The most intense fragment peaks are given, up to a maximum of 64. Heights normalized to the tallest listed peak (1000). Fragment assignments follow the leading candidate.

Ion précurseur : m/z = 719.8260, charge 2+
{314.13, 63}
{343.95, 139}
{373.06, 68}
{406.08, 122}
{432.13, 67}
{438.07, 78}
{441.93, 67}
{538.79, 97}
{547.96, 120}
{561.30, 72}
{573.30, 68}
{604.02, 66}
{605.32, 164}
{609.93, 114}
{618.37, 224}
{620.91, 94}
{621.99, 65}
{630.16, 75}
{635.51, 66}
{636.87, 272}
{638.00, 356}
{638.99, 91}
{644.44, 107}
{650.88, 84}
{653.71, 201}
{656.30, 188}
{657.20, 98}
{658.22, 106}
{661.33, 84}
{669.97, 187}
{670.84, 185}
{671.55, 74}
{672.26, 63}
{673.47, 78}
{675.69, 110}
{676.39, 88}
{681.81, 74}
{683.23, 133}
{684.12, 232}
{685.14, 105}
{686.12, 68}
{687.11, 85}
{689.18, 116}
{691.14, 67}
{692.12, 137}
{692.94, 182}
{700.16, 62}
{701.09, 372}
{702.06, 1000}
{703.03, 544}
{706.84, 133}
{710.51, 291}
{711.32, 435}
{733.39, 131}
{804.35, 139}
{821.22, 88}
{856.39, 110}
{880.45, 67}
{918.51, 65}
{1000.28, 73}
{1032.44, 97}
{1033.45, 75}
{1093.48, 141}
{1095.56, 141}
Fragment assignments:
711.32  p-H2O++
618.37  y6
804.35  y8
733.39  y7
689.18  b7-NH3
609.93  y12++
1032.44  y10
821.22  b8
1033.45  y10 isotope
561.30  y5
432.13  y4
918.51  y9
Putative peptide: YGGENNADGEALTK, 99%
Modified residues: none
Formula: C59H91N17O25
Monoisotopic mass: 1437.6372 Da
Error: +0.2 ppm
Backbone bonds with an ion: 8 of 13
Order taken from the database: Y1-G2, G3-E4, A11-K14

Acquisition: The digestion used trypsin. Tandem mass spectra were obtained by CID. Fragment tolerance: 0.5 m/z.